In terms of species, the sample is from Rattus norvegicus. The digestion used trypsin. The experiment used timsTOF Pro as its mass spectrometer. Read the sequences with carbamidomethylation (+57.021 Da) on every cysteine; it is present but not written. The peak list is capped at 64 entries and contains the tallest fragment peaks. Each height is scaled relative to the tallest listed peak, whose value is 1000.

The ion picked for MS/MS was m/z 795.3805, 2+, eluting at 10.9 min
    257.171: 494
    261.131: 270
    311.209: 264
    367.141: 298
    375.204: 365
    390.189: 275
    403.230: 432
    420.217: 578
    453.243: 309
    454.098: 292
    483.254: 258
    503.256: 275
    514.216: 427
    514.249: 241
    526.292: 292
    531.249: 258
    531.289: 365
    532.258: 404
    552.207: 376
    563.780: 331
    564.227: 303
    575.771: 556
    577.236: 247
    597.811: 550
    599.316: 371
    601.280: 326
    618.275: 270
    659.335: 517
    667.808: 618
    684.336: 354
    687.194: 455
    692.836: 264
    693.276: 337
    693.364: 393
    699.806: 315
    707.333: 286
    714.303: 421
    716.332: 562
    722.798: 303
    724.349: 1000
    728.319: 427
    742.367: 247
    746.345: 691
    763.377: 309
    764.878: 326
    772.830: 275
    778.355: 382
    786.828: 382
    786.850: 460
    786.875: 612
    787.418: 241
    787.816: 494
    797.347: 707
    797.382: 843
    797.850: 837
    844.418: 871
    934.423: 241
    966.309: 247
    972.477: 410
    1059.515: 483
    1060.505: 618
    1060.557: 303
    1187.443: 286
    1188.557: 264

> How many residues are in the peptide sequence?
14 residues long.

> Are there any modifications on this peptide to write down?
Yes. To report: oxidation on M4.

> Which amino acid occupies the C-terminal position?
It is arginine (R).

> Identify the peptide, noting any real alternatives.
AALM[Oxidation]QSQGQQQEVR
Conf.: 0.99

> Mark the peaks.
403.230 -> y3, 531.249 -> b5, 531.289 -> y4, 659.335 -> y5, 667.808 -> y11^2, 724.349 -> y12^2, 746.345 -> b7, 786.875 -> parent-NH3^2, 787.418 -> y6, 844.418 -> y7, 972.477 -> y8, 1059.515 -> y9